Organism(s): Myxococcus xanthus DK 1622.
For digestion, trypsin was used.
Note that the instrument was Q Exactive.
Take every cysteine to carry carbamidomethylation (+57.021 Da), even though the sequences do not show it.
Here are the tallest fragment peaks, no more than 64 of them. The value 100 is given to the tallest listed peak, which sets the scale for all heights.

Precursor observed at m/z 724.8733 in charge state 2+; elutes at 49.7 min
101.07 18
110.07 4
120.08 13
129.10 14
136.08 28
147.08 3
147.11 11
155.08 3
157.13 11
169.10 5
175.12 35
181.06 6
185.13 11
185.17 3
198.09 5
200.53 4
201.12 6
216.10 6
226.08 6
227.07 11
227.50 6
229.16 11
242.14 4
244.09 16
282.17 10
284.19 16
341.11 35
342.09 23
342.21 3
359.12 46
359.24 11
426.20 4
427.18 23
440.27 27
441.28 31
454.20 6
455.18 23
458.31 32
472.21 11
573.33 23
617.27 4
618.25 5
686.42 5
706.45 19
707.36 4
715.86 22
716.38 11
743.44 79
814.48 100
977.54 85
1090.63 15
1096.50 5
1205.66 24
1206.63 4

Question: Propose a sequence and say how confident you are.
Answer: QDDLYAGLDVALR
Conf.: 0.99

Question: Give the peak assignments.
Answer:
  175.12 y1
  359.24 y3
  458.31 y4
  573.33 y5
  686.42 y6
  743.44 y7
  814.48 y8
  977.54 y9
  1090.63 y10
  1205.66 y11
  244.09 b2
  359.12 b3
  472.21 b4
  342.21 y3-NH3
  441.28 y4-NH3
  226.08 b2-H2O
  227.07 b2-NH3
  341.11 b3-H2O
  342.09 b3-NH3
  454.20 b4-H2O
  455.18 b4-NH3
  618.25 b5-NH3
  101.07 a1
  216.10 a2
  715.86 p-H2O²⁺
  157.13 internal-AL-CO
  185.13 internal-AL
  136.08 Imm-Y